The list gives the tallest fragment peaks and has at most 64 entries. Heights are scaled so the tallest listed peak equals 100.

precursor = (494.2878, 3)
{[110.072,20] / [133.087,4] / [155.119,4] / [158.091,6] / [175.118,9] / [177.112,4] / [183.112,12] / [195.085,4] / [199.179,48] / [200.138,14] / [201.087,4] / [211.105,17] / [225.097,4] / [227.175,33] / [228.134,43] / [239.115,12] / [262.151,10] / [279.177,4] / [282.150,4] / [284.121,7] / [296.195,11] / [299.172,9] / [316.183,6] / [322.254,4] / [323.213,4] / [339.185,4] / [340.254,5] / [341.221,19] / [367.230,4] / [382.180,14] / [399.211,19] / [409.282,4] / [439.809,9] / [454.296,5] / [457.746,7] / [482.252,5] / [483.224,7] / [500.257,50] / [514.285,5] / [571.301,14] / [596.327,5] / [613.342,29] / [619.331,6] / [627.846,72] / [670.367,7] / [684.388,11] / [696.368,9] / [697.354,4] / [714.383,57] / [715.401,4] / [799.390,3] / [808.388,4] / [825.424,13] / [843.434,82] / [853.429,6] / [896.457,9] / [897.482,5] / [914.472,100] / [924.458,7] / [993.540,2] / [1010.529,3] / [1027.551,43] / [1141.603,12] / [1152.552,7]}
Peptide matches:
#1 IILNLAETLTHSR	99%
Precursor mass error: +0.4 ppm
Intensity explained: 85%
Bonds covered: 12 of 12
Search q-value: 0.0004
Observed mass: 1479.842 Da
Marked peaks: immonium H at 110.072, y1-NH3 at 158.091, y1 at 175.118, a2 at 199.179, internal LN-CO at 200.138, internal AE at 201.087, internal HS at 225.097, b2 at 227.175, internal LN at 228.134, internal TH at 239.115, y2 at 262.151, internal NLA at 299.172, b3-H2O at 322.254, b3 at 340.254, internal ILN at 341.221, y3-NH3 at 382.180, y3 at 399.211, b4 at 454.296, y8 2+ at 457.746, y4-H2O at 482.252, y4-NH3 at 483.224, y4 at 500.257, y9 2+ at 514.285, y10 2+ at 571.301, y5 at 613.342, y11-NH3 2+ at 619.331, y11 2+ at 627.846, y12 2+ at 684.388, y6-H2O at 696.368, y6-NH3 at 697.354, y6 at 714.383, y7-H2O at 825.424, y7 at 843.434, y8-H2O at 896.457, y8 at 914.472, y9-NH3 at 1010.529, y9 at 1027.551, y10 at 1141.603

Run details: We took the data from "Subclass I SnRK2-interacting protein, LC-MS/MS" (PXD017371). The sample was prepared from Arabidopsis thaliana. Subclass I SnRK2-GFP or GFP-only expressing Arabidopsis seedlings were treated with mannitol and immunoprecipitated with anti-GFP beads to find interacting proteins. Identified by LC-MS/MS, with GFP-only plants as the control for nonspecific binders. Co-IP with anti-GFP MicroBeads, in-gel Trypsin/Lys-C digestion, GL-Tip SDB/GC desalting; nanoLC (C18 monolithic column) with TripleTOF 5600, top 20 data-dependent MS/MS. Sample details: material: seedlings, GFP immunoprecipitate; extract: anti-GFP co-immunoprecipitation. Protein digestion was performed with trypsin. The measurements were made on TripleTOF 5600.